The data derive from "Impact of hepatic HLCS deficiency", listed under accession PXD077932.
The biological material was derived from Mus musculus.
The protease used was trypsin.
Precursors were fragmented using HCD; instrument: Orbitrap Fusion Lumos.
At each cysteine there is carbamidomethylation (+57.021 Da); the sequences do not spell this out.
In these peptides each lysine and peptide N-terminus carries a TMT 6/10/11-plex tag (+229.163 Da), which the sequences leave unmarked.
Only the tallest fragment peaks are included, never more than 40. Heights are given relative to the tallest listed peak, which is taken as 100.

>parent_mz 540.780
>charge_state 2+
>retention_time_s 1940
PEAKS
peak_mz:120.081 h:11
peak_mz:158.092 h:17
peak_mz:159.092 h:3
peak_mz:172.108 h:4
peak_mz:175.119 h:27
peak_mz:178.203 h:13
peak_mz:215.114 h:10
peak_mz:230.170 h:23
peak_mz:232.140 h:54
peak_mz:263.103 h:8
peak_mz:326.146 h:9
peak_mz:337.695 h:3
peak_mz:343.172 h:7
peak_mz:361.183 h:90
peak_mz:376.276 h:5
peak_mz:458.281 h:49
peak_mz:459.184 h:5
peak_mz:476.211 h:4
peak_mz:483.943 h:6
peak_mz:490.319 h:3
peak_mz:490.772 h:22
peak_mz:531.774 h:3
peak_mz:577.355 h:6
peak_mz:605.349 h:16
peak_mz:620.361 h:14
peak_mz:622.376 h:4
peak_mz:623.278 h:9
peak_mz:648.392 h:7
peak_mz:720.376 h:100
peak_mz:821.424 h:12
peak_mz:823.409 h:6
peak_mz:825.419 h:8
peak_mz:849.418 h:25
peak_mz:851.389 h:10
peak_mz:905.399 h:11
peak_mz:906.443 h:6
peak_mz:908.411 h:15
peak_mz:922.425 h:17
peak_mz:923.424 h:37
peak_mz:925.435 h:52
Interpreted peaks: 175.12: y(1); 232.14: y(2); 361.18: y(3); 476.21: y(4); 490.32: b(2); 605.35: b(3); 720.38: b(4); 849.42: b(5); 906.44: b(6); 158.09: y(1)-NH3; 215.11: y(2)-NH3; 343.17: y(3)-H2O; 459.18: y(4)-NH3; 577.36: a(3); 821.42: a(5); 531.77: precursor-H2O^2; 120.08: imm F; 230.17: tag ion
Call: FLDDEGR (40%); FLDEDGR (35%); something else (25%)
Two adjacent residues could be the other way round.